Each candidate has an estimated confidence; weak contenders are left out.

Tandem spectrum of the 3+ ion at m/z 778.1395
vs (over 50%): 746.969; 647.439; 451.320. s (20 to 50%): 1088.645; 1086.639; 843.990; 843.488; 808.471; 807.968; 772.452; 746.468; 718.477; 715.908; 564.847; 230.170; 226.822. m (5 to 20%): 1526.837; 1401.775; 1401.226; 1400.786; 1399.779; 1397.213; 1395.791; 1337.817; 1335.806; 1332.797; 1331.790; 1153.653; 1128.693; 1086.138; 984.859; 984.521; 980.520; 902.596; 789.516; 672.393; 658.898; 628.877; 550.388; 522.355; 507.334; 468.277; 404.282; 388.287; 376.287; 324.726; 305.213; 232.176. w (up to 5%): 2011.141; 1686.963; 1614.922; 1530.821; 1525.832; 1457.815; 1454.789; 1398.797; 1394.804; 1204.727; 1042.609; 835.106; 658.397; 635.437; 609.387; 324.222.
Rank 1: (+304.21)-YK(+304.21)LDQSSLAAPVK(+304.21)
Confidence: confident
Share of listed intensity explained: 53%
Cleavages seen: 11 of 12
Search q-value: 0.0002
What each peak is: 305.213 is whole tag, 324.222 is y3^2, 451.320 is y1, 468.277 is b1, 507.334 is b3^2, 550.388 is y2, 564.847 is b4^2, 628.877 is b5^2, 647.439 is y3, 672.393 is b6^2, 715.908 is b7^2, 718.477 is y4, 772.452 is b8^2, 789.516 is y5, 807.968 is b9^2, 808.471 is b9^2+i, 843.488 is b10^2, 843.990 is b10^2+i, 902.596 is y6, 1128.693 is b4, 1204.727 is y9, 1614.922 is b9

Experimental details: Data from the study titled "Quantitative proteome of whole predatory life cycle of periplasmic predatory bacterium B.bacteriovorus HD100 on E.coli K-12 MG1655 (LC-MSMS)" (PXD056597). Sample source (organism): Bdellovibrio bacteriovorus HD100. The sample: strain: HD100 and K-12 MG1655; material: cell pellet; genotype: wild type; medium: Ca/HEPES buffer. Digest: trypsin. Measurements were performed with Orbitrap Fusion Lumos as the instrument.